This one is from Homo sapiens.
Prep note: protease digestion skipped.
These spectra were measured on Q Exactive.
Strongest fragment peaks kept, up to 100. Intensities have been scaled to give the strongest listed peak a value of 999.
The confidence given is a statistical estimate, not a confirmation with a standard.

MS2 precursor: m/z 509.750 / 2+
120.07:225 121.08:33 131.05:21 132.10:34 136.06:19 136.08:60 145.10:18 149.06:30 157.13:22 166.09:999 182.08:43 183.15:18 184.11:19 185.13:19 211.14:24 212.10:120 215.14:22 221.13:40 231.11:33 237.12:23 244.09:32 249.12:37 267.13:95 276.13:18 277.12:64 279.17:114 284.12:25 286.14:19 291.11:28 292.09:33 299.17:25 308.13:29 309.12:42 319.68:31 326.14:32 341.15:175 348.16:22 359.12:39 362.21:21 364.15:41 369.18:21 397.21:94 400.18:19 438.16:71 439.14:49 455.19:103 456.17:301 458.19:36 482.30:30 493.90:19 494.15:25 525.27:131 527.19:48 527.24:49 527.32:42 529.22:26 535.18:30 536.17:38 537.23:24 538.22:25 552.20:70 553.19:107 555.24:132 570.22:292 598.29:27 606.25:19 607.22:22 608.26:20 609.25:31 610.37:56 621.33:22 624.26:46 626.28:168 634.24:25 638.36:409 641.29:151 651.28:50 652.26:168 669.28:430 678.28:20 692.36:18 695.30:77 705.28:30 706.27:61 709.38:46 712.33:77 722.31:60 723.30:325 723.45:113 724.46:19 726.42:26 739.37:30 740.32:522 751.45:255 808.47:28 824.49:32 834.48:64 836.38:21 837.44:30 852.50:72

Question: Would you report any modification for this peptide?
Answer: None.

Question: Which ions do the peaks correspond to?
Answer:
m/z 166.09: y1
m/z 279.17: y2
m/z 212.10: b2
m/z 326.14: b3
m/z 455.19: b4
m/z 570.22: b5
m/z 669.28: b6
m/z 740.32: b7
m/z 308.13: b3-H2O
m/z 309.12: b3-NH3
m/z 438.16: b4-NH3
m/z 552.20: b5-H2O
m/z 553.19: b5-NH3
m/z 651.28: b6-H2O
m/z 652.26: b6-NH3
m/z 722.31: b7-H2O
m/z 723.30: b7-NH3
m/z 836.38: b8-NH3
m/z 184.11: a2
m/z 641.29: a6
m/z 712.33: a7
m/z 157.13: internal-AI-CO
m/z 185.13: internal-AI
m/z 244.09: internal-NE
m/z 286.14: internal-DVA
m/z 341.15: internal-PNE
m/z 359.12: internal-NED
m/z 456.17: internal-PNED
m/z 458.19: internal-NEDV
m/z 555.24: internal-PNEDV
m/z 626.28: internal-PNEDVA

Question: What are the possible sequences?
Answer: NPNEDVAIF - very strong

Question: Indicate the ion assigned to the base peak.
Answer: Assignment for m/z 166.09: y1, i.e. the last residue (F), charge 1+.

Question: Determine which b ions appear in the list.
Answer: b2, b3, b4, b5, b6 and b7.

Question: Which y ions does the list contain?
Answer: y1 and y2.